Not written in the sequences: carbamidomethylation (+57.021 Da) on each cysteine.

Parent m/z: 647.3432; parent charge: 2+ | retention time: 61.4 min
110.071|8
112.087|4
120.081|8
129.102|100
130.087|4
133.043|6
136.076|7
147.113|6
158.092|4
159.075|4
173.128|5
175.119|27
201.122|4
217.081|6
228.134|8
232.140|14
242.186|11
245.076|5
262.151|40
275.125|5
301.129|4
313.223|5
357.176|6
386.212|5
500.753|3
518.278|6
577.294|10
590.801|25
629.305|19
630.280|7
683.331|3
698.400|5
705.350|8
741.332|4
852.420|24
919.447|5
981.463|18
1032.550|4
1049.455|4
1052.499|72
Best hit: IKAEFQSLDSR
Probability: 99%
Runners-up: none close
Formula: C56H92N16O19 | Error: -0.5 ppm | Neutral mass: 1292.672 Da | Order not fixed by the main ion series: S7-D9
Identified fragments:
1052.50  y(9)
262.15  y(2)
175.12  y(1)
590.80  y(10)^2
852.42  y(7)
981.46  y(8)
242.19  b(2)
577.29  y(5)
705.35  y(6)
120.08  imm(F)
173.13  internal-SL-28
313.22  b(3)
158.09  y(1)-17
201.12  internal-SL
112.09  imm(R-17)

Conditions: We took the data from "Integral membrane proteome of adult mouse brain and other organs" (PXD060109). Biological source: Mus musculus. Recorded for this sample: genotype: wild type; material: bladder; extract: integral membrane fraction (carbonate-extracted); time: adult. Protein cleavage by trypsin.